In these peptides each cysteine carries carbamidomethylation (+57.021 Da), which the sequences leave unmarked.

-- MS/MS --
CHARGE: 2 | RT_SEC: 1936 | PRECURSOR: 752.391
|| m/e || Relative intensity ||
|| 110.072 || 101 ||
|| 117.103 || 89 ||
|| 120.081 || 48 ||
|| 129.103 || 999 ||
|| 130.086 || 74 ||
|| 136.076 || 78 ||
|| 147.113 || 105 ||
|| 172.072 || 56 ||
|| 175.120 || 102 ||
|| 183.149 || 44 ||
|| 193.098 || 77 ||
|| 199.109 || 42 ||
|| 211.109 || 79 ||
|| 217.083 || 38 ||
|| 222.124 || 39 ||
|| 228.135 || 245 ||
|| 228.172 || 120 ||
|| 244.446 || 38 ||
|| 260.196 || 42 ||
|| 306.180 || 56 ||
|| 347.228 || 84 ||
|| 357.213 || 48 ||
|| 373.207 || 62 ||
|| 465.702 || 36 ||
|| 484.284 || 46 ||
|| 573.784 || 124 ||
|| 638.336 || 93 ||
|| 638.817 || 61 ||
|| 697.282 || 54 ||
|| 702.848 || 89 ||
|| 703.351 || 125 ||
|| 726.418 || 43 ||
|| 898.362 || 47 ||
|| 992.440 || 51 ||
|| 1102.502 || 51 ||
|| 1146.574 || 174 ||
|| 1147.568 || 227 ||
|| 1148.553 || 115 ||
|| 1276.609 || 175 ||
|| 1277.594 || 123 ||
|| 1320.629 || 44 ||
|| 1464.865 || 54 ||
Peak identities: 147.113 [y1], 260.196 [y2], 347.228 [y3], 484.284 [y4], 726.418 [y6], 1147.568 [y9], 1276.609 [y10], 638.817 [y10 2+], 702.848 [y11 2+], 228.172 [b2], 357.213 [b3], 129.103 [y1-H2O], 130.086 [y1-NH3], 110.072 [Imm-H], 136.076 [Imm-Y], 703.351 [y11 2+ 13C]
Leading candidate: VKEYEEEIHSLK
Chance of being right: 99%
Modified residues: none
Share of listed intensity explained: 55%
Bonds covered: 8 of 11
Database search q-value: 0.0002
Taxon: Mus musculus
Neutral mass: 1502.767 Da
Order not shown by the fragments: Y4-E6, E7-I8

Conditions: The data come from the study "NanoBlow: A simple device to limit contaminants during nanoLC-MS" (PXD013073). Sample species: Mus musculus. Whole mouse brain lysed in SDC, reduced/alkylated, trypsin digested, HLB-SPE cleanup; Easy-nLC 1000 with 7 cm C18-AQ column, 12 or 120 min gradients, Q Exactive positive mode, top-15 DDA HCD. Sample details: material: brain tryptic digest; dose: 100 ng peptide injected. The digestion used trypsin. Peptides were fragmented with HCD and the spectra were recorded on Q Exactive.